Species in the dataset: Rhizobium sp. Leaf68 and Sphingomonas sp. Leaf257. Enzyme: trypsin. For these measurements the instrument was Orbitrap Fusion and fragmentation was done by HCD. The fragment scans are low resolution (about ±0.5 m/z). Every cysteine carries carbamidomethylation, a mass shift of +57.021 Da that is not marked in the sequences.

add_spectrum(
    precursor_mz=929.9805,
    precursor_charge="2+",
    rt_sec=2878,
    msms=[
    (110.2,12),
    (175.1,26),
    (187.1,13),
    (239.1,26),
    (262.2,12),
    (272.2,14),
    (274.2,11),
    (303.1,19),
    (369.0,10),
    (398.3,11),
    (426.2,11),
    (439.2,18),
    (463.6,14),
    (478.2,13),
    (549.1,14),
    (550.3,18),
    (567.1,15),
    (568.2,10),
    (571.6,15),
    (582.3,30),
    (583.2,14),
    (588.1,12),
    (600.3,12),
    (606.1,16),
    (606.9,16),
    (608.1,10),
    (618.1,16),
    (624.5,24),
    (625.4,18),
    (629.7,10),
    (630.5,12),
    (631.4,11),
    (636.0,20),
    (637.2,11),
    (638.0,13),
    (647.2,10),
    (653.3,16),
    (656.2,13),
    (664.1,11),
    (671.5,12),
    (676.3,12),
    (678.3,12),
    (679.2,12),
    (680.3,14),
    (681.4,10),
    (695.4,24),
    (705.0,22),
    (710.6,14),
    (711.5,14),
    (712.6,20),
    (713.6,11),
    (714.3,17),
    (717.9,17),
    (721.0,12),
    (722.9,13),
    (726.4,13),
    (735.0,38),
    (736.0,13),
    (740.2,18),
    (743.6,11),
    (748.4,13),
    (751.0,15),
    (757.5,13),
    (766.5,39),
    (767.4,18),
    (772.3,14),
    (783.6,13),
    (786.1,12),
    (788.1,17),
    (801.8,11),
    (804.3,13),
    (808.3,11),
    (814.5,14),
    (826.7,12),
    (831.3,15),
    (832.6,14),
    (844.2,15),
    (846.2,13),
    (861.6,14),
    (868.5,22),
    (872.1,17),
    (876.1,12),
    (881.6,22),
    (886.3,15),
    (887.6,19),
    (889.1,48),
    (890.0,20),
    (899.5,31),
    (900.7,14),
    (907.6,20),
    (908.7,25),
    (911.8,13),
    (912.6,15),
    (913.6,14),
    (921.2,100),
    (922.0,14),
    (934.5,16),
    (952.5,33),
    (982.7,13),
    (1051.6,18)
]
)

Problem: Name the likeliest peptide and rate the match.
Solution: HTAEQGALVADALGHNVR
Probability correct: 0.99

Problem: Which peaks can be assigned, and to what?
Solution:
mz,ion
921.2,p-H2O++
766.5,y7
952.5,y9
582.3,y5
239.1,b2
175.1,y1
695.4,y6 or b7
881.6,y8
907.6,b9
439.2,b4
550.3,b5-NH3
767.4,y7 iso1
1051.6,y10
567.1,b5
583.2,y5 iso1
748.4,y7-H2O
678.3,b7-NH3 or y6-NH3
808.3,b8
274.2,y2